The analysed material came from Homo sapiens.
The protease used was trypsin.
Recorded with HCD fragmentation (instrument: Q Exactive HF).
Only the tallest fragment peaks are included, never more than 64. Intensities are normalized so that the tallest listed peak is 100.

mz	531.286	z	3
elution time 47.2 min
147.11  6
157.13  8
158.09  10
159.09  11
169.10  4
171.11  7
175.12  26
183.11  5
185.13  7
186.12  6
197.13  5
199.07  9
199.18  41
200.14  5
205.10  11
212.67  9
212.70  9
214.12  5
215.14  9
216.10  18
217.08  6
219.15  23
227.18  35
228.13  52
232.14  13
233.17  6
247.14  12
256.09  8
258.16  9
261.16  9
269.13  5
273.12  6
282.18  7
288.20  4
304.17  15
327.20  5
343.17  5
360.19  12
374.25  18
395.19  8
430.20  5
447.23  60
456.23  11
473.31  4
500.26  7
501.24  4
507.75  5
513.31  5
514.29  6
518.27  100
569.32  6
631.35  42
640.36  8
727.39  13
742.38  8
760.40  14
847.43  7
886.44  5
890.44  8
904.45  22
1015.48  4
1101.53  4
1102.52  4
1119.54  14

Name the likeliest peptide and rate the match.
ILFVSQGSEIASQGR [high]

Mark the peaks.
mz,ion
518.27,y5
447.23,y4
631.35,y6
199.18,a2
227.18,b2
175.12,y1
219.15,internal FV-CO
904.45,y9
374.25,b3
216.10,internal SQ
760.40,y7
1119.54,y11
232.14,y2
360.19,y3
247.14,internal FV
158.09,y1-NH3
261.16,internal LF
199.07,internal SE-H2O
157.13,internal IA-CO
742.38,y7-H2O
185.13,internal IA
500.26,y5-H2O
847.43,y8
217.08,internal SE
273.12,internal SQG
233.17,internal LF-CO
343.17,y3-NH3
886.44,y9-H2O
507.75,y10-H2O^2
430.20,y4-NH3
473.31,b4
1101.53,y11-H2O
1015.48,y10-NH3
1102.52,y11-NH3
501.24,y5-NH3

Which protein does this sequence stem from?
Ufm1-specific protease 2 (UFSP2, Q9NUQ7), residues 370 to 384.

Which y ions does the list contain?
y1, y2, y3, y4, y5, y6, y7, y8, y9 and y11.

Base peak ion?
The ion observed at m/z 518.27 is y5. It represents the last 5 residues (ASQGR), charge 1+.

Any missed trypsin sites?
No.